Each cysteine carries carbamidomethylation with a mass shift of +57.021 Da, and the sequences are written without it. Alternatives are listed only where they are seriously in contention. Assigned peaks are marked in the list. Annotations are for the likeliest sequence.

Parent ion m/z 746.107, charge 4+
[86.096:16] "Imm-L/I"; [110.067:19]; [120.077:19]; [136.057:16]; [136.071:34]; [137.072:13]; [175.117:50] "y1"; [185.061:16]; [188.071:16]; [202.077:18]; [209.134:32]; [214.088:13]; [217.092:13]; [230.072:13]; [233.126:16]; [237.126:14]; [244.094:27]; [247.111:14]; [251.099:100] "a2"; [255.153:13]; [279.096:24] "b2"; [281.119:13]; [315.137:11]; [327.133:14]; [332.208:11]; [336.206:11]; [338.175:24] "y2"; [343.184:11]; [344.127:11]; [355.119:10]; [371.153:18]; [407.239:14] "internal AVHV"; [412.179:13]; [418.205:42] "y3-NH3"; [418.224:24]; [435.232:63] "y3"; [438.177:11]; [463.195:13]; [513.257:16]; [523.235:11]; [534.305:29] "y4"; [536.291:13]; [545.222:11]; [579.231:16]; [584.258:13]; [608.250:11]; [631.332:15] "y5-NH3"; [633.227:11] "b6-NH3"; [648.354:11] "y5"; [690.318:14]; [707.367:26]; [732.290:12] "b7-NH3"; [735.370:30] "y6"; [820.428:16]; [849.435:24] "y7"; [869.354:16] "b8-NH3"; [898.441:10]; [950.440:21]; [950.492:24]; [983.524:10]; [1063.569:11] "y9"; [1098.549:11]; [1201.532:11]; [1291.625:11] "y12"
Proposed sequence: DYGNEAVHVLYGTGVDGGNITNSNVPYR (90%)
PTMs: none
Formula: C129H193N37O45
Calculated mass: 2980.3951 Da
Explained intensity: 41%
Taxon: Escherichia coli
Precursor neutral mass: 2980.399 Da
Residues the ladder does not order: D1-Y2, G3-D16, G17-N19, I20-T21

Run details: Material from Escherichia coli was analysed. Recorded for this sample: extract: phosphopeptide enrichment. Digested with trypsin. The instrument in this experiment was TripleTOF 5600.